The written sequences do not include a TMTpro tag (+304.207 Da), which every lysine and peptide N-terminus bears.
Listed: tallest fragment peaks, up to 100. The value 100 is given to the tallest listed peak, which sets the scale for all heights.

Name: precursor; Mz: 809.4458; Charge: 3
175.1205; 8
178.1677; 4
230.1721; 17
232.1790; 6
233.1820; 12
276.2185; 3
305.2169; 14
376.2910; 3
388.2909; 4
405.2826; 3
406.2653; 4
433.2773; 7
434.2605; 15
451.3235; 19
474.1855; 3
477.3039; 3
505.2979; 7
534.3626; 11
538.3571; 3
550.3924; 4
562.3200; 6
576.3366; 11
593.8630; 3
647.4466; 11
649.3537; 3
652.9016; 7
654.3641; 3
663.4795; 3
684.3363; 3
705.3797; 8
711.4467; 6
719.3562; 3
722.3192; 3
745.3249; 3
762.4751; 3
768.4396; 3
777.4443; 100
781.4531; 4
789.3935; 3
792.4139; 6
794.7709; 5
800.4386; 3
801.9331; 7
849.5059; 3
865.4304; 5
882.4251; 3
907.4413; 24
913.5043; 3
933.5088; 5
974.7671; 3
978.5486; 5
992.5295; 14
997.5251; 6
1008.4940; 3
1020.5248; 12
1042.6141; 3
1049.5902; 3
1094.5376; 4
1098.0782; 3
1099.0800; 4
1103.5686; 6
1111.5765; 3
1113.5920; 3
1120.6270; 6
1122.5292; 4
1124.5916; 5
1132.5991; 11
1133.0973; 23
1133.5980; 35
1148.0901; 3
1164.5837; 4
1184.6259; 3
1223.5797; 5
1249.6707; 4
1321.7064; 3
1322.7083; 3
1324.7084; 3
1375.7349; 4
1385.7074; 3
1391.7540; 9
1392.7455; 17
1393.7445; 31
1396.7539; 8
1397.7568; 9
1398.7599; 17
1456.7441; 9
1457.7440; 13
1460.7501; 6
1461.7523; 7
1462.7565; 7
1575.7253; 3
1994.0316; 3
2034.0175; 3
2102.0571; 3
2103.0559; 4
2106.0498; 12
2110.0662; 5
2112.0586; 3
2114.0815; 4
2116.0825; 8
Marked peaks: 451.3235 [y1 +K] | 550.3924 [y2 +V] | 663.4795 [y3 +L] | 652.9016 [y9^2] | 781.4531 [y11^2 +QE] | 1994.0316 [y15] | 997.5251 [y15^2] | 433.2773 [b1 +Q] | 562.3200 [b2 +E] | 649.3537 [b3 +S] | 865.4304 [b5 +SE] | 1122.5292 [b7 +QE] | 1223.5797 [b8 +T] | 789.3935 [b11^2 +PTR] | 882.4251 [b13^2 +GE] | 593.8630 [y8-NH3^2] | 719.3562 [b4-NH3] | 405.2826 [a1] | 1094.5376 [a7] | 305.2169 [whole tag]
Interpretation: QESSEQETPTRGELVK (90%)
Molecular formula: C90[13C]14H174N24[15N]4O37; Share of listed intensity explained: 14%; Protein: Spectrin beta chain (Sptbn4, Q8VIE5); Protein's organism: Mus musculus; Neutral mass: 2425.316 Da; Order not fixed by the main ion series: S4-E5, Q6-E7, P9-R11, G12-E13

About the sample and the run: Sample from Mus musculus. Sample details: run type: fraction series; material: cerebellum; fraction: 42. The proteins had been digested by trypsin. Tandem mass spectra were obtained on Orbitrap Exploris 480 by means of HCD fragmentation.